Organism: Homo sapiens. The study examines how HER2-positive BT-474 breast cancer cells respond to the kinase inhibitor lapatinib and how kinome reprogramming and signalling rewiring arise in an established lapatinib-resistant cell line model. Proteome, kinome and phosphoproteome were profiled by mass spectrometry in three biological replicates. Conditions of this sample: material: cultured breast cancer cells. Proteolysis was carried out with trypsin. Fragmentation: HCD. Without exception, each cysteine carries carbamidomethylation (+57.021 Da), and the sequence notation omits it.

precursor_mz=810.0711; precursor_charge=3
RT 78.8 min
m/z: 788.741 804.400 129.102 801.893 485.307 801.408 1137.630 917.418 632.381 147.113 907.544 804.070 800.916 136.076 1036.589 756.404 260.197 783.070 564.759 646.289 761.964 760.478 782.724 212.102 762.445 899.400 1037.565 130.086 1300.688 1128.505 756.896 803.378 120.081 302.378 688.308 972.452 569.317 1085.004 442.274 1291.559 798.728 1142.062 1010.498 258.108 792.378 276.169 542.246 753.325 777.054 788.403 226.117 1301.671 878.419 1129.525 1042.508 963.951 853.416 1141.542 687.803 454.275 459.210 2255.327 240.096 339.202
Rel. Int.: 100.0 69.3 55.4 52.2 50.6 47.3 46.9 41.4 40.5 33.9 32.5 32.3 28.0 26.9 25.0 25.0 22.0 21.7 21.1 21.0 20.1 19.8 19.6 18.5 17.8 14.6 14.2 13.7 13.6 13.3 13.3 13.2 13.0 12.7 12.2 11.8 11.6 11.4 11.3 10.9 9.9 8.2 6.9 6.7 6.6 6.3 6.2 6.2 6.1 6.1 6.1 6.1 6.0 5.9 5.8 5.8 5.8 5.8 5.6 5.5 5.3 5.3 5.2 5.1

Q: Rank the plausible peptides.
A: EQIREM(ox)NPNYTEFKFPQIK [99%]

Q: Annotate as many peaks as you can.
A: Imm-F 120.081, y1-H2O+ 129.102, y1-NH3+ 130.086, Imm-Y 136.076, y1+ 147.113, internal NP 212.102, internal PQ 226.117, b2-H2O+ 240.096, b2+ 258.108, y2+ 260.197, internal FK 276.169, internal PQI 339.202, y7++ 454.275, b7++ 459.210, y4+ 485.307, b9++ 564.759, y9++ 569.317, y5+ 632.381, b10++ 646.289, b11-H2O++ 687.803, b11-NH3++ 688.308, y12++ 756.404, y6+ 760.478, prec-CH4SO+++ 788.741, b6+ 803.378, prec-H2O+++ 804.070, prec-NH3+++ 804.400, b7-CH4SO+ 853.416, y14-NH3++ 878.419, b7-H2O+ 899.400, y7+ 907.544, b7+ 917.418, b15-NH3++ 963.951, b15++ 972.452, y8+ 1036.589, b17++ 1085.004, b9+ 1128.505, y9+ 1137.630, b18++ 1141.542, b10+ 1291.559, y10+ 1300.688

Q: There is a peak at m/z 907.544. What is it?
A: m/z 907.544 corresponds to y7+, i.e. the last 7 residues (FKFPQIK), charge 1+.